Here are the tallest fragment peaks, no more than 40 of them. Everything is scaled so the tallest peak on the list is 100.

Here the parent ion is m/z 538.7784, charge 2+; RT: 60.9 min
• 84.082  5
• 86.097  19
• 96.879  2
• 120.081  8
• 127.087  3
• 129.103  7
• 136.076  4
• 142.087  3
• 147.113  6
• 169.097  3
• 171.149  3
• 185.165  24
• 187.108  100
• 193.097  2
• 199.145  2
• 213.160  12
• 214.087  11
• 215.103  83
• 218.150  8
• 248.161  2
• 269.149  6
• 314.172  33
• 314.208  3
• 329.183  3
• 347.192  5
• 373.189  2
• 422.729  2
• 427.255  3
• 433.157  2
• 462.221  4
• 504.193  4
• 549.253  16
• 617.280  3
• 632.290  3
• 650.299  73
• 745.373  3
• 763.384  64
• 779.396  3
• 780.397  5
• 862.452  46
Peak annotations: 147.113 = y_1+ | 218.150 = y_2+ | 347.192 = y_3+ | 462.221 = y_4+ | 549.253 = y_5+ | 650.299 = y_6+ | 763.384 = y_7+ | 862.452 = y_8+ | 215.103 = b_2+ | 314.172 = b_3+ | 427.255 = b_4+ | 129.103 = y_1-H2O+ | 329.183 = y_3-H2O+ | 632.290 = y_6-H2O+ | 745.373 = y_7-H2O+ | 373.189 = y_7-H2O++ | 422.729 = y_8-H2O++ | 187.108 = a_2+ | 171.149 = int(VV-CO) | 185.165 = int(VI-CO) | 199.145 = int(VV) | 213.160 = int(VI) | 314.208 = int(VIT) | 433.157 = int(TSDE) | 84.082 = K-NH3 immonium | 86.097 = L/I immonium
Best candidate: DVVITSDEAK
How sure: very high, 99%
Cleavages seen: 8 of 9; Protein: Isoleucine--tRNA ligase, cytoplasmic (ILS1, P09436); Residues: 880-889; Residues the ladder does not order: D1-V2

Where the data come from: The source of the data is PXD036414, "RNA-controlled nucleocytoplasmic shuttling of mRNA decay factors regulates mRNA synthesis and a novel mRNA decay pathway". The biological material was derived from Saccharomyces cerevisiae. Peptides were generated by digestion with trypsin. Measured on Q Exactive (HCD).